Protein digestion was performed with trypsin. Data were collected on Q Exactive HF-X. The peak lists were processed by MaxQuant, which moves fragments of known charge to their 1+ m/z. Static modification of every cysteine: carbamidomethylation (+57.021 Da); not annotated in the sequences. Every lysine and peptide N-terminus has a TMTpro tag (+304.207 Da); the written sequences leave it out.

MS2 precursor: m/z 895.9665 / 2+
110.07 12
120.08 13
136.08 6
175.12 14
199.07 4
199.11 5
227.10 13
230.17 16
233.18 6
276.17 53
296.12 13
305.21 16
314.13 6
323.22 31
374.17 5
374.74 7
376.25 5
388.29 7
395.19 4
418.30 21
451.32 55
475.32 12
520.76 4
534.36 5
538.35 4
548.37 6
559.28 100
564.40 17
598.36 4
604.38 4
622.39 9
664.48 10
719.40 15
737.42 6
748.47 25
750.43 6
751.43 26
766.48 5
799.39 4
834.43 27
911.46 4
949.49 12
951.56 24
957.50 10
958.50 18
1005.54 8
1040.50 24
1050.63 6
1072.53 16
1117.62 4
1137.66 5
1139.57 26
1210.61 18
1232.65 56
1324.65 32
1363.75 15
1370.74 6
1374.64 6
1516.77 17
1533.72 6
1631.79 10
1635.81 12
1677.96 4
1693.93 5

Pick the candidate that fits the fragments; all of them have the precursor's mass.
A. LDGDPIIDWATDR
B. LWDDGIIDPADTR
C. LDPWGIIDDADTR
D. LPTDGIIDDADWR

B
Ion matches (b and y): 2 for A, 11 for B, 3 for C and 2 for D.

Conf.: confident, 99%
Peak assignments:
175.12  y1
276.17  y2
559.28  y5
957.50  y9
1072.53  y10
418.30  b1
604.38  b2
719.40  b3
834.43  b4
1117.62  b7
1232.65  b8
374.17  y3-NH3
305.21  tag ion